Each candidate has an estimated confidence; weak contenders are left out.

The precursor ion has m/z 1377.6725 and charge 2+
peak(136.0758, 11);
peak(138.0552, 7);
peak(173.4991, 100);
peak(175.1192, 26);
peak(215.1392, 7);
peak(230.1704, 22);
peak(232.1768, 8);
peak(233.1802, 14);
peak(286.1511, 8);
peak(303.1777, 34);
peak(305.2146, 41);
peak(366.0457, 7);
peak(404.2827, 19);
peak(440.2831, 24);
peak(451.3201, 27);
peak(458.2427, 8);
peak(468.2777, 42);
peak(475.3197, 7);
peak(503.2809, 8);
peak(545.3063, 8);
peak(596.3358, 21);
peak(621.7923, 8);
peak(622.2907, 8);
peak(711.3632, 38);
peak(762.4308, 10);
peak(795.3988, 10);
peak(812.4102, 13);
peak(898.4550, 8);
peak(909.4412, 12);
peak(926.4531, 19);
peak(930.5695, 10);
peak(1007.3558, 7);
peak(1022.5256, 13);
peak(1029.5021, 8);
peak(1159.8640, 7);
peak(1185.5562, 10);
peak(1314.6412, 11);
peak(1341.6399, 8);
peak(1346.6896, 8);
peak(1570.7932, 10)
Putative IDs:
#1 (tmtpro)-YQDTNMQGVVYELNSYIEQR - 99%
Modified residues: a TMTpro tag on the N-terminus
Elemental formula: C114[13C]7H185N29[15N]2O40S
Backbone bonds with an ion: 14 of 19
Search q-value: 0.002
Protein match: cAMP and cAMP-inhibited cGMP 3',5'-cyclic phosphodiesterase 10A (Pde10a, Q9QYJ6)
Order not fixed by the main ion series: M6-Q7, G8-V9, Y11-E12, S15-Y16, I17-E18
Annotation: 175.1192 is y1, 303.1777 is y2, 545.3063 is y4, 795.3988 is y6, 909.4412 is y7, 1022.5256 is y8, 1314.6412 is y10, 468.2777 is b1, 596.3358 is b2, 711.3632 is b3, 812.4102 is b4, 926.4531 is b5, 1185.5562 is b7, 1341.6399 is b9, 286.1511 is y2-NH3, 440.2831 is a1, 898.4550 is a5, 136.0758 is imm Y, 305.2146 is tag ion

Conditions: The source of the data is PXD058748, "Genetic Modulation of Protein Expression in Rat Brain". Taxon: Rattus norvegicus. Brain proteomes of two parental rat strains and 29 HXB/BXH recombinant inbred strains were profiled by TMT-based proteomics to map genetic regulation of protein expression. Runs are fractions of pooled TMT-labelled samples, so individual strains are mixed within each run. Experimental condition: material: whole brain. The sample was digested using trypsin. Mass spectrometer: Orbitrap Fusion. Fragmentation method: HCD.